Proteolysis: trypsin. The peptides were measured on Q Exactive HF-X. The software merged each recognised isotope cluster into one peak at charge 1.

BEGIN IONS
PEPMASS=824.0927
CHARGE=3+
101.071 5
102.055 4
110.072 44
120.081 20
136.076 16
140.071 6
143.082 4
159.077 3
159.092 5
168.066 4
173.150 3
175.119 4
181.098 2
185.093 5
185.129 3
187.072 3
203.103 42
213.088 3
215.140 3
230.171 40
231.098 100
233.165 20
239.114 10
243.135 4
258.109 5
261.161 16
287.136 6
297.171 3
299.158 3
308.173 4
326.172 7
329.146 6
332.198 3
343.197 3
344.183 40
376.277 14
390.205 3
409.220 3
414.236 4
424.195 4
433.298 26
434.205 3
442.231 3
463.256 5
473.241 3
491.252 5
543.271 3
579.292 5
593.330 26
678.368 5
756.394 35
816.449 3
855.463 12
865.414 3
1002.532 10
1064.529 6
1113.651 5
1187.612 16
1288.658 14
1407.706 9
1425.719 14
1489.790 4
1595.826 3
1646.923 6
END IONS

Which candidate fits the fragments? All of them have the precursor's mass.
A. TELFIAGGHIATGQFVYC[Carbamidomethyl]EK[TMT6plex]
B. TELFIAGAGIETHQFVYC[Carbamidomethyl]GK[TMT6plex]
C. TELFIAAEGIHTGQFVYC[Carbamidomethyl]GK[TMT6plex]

Answer: C

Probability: 99%
Ion assignments: 101.071 = Imm-Q; 102.055 = Imm-E; 110.072 = Imm-H; 120.081 = Imm-F; 136.076 = Imm-Y; 143.082 = internal AA; 159.077 = internal TG; 185.129 = internal IA; 187.072 = internal EG; 203.103 = a2+; 213.088 = b2-H2O+; 215.140 = internal EL-CO; 230.171 = intact tag; 231.098 = b2+; 233.165 = internal LF-CO; 239.114 = internal HT; 243.135 = internal EL; 258.109 = internal AEG; 261.161 = internal LF; 287.136 = internal TGQ; 297.171 = y3++; 308.173 = internal GIH; 326.172 = b3-H2O+; 329.146 = internal AAEG; 332.198 = internal FIA; 344.183 = b3+; 376.277 = y1+; 390.205 = internal ELF; 409.220 = internal GIHT; 424.195 = internal HTGQ; 433.298 = y2+; 434.205 = internal TGQF; 463.256 = a4+; 473.241 = b4-H2O+; 491.252 = b4+; 593.330 = y3+; 756.394 = y4+; 855.463 = y5+; 1002.532 = y6+; 1187.612 = y8+; 1288.658 = y9+; 1407.706 = y10-H2O+; 1425.719 = y10+; 1595.826 = y12+